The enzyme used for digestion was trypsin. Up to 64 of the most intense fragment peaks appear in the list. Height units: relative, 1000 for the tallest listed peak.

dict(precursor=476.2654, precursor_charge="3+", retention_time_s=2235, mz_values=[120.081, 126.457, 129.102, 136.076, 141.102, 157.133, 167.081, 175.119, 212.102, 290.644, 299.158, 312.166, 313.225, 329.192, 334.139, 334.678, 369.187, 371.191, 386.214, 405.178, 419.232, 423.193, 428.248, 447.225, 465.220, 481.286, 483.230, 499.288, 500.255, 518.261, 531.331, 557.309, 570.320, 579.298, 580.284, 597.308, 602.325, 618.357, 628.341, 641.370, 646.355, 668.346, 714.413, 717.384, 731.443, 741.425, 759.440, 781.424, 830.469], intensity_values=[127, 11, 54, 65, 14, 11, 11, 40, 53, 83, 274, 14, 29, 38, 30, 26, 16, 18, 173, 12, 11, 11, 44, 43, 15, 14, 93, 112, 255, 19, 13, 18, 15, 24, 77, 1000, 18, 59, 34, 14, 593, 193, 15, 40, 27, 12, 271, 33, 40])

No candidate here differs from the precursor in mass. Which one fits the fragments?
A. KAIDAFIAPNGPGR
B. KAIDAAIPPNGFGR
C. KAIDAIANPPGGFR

Option A: KAIDAFIAPNGPGR. b and y ion matches: 15 for A, 5 for B and 4 for C.

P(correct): 0.99
Fragment ions: y1+ 175.119, y3+ 329.192, y4+ 386.214, y5+ 500.255, y6+ 597.308, y6++ 299.158, y7+ 668.346, y7++ 334.678, y8+ 781.424, b3+ 313.225, b4+ 428.248, b5+ 499.288, b6+ 646.355, b7+ 759.440, b8+ 830.469, y3-NH3+ 312.166, y4-NH3+ 369.187, y5-NH3+ 483.230, y6-NH3+ 580.284, y6-NH3++ 290.644, b6-H2O+ 628.341, b7-H2O+ 741.425, a6+ 618.357, a7+ 731.443, internal PN 212.102, internal DAF 334.139, internal AIDA 371.191, internal IDAF 447.225, F immonium 120.081